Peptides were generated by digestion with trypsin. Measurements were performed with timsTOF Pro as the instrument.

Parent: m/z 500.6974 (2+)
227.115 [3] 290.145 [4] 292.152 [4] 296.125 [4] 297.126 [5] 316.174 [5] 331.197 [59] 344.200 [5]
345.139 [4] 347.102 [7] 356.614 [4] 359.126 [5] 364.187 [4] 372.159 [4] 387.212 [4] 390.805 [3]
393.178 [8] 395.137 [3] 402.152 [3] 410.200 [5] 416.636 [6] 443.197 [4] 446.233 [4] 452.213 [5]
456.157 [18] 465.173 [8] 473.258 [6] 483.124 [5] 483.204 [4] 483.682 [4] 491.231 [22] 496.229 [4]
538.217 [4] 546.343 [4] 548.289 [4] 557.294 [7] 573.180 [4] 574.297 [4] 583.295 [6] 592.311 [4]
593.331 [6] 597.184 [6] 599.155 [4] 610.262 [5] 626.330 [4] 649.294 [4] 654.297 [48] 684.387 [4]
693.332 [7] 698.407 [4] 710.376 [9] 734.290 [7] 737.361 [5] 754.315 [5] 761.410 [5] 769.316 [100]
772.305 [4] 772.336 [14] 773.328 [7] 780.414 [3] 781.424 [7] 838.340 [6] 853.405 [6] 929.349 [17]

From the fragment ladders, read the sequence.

For the precursor at m/z 500.6974 in charge state 2+, the neutral mass is 999.380 Da.

y series, C-terminal residue first, counted from water plus a proton (19.018):
y? 331.197: +312.179 = an unassigned stretch
y? 491.231: +160.034 = C(+57.02)
y? 654.297: +163.066 = Y
y? 769.316: +115.019 = D
y? 929.349: +160.033 = C(+57.02)
Beyond the last y ion, up to the whole peptide (MH+): 71.04 = A

Result: AC(+57.02)DYC(+57.02)(312.179 Da), incomplete where a mass is shown.

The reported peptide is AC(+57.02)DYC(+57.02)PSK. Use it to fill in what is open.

The gap of 312.179 is PSK, calculated 312.180.
The peptide's calculated mass is 999.379 Da.

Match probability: 0.99
Assigned peaks: {"y3": 331.197, "b3": 347.102, "y7++": 465.173, "y4": 491.231, "C(+57.02)DYC(+57.02) internal": 599.155, "y5": 654.297, "y6": 769.316, "y7": 929.349}